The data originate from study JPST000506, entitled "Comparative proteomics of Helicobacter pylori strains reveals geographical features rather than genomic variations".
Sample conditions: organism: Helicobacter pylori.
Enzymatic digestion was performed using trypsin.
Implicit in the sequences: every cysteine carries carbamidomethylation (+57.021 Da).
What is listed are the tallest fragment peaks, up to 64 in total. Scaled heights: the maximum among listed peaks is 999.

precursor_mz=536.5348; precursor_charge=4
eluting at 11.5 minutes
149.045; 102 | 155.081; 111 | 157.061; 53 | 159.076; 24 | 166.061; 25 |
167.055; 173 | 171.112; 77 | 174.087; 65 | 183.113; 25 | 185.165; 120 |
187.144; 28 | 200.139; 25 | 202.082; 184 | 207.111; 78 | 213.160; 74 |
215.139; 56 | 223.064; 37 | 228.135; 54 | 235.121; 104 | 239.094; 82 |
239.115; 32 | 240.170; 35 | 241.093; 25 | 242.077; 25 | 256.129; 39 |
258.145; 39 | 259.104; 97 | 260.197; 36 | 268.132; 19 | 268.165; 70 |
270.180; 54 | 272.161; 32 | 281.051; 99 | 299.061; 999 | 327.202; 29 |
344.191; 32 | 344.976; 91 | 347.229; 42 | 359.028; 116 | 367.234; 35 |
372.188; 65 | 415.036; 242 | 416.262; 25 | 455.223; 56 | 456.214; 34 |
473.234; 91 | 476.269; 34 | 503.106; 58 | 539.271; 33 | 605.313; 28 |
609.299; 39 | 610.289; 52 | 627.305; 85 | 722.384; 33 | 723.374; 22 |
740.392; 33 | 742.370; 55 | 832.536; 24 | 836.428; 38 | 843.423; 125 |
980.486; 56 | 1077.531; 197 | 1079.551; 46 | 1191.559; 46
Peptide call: NSGITPGIVLNPHTHEESIK
Posterior probability: 65%
Other contenders: NSGITPGIVLNPHTHEESLK (35%)
Neutral mass: 2142.110 Da
Marked peaks (first sequence): y2 +IK 260.197; y3 +S 347.229; y4 +E 476.269; y5 +E 605.313; y6 +H 742.370; y7 +T 843.423; y8 +H 980.486; y9 +P 1077.531; y9²⁺ 539.271; y10 +N 1191.559; b2 +NS 202.082; b3 +G 259.104; b4 +I 372.188; b5 +T 473.234; b7 +PG 627.305; b8 +I 740.392; b3-H2O 241.093; b3-NH3 242.077; b5-H2O 455.223; b5-NH3 456.214; b7-H2O 609.299; b7-NH3 610.289; b8-H2O 722.384; b8-NH3 723.374; a2 174.087; a4 344.191; internal-TPG 256.129; internal-SGI 258.145; internal-PGI 268.165; internal-GIV 270.180; internal-GIT 272.161; internal-VLN 327.202; internal-PGIV 367.234